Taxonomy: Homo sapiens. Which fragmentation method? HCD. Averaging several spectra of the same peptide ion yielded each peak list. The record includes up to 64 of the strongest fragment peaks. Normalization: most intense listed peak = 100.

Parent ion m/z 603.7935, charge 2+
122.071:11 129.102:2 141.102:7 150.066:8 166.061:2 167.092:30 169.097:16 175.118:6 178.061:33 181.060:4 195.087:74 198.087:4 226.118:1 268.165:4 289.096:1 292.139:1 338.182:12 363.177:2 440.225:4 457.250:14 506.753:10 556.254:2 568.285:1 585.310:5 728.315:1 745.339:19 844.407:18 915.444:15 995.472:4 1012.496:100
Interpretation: GHPAVC(cam)QPQGR
Certainty: 0.99
Other possibilities: none
Molecular formula: C49H79N19O15S | Calculated mass: 1205.5724 Da | Bonds covered: 7 of 10 | Stretches of unproven order: G1-H2, P8-G10
Peak identities: 175.118 y1; 457.250 y4; 585.310 y5; 745.339 y6; 844.407 y7; 915.444 y8; 1012.496 y9; 506.753 y9++; 195.087 b2; 292.139 b3; 363.177 b4; 440.225 y4-NH3; 568.285 y5-NH3; 728.315 y6-NH3; 995.472 y9-NH3; 167.092 a2; 141.102 internal-PA-CO; 169.097 internal-PA; 226.118 internal-QP; 268.165 internal-PAV; 289.096 internal-C(cam)Q; 556.254 internal-PAVC(cam)Q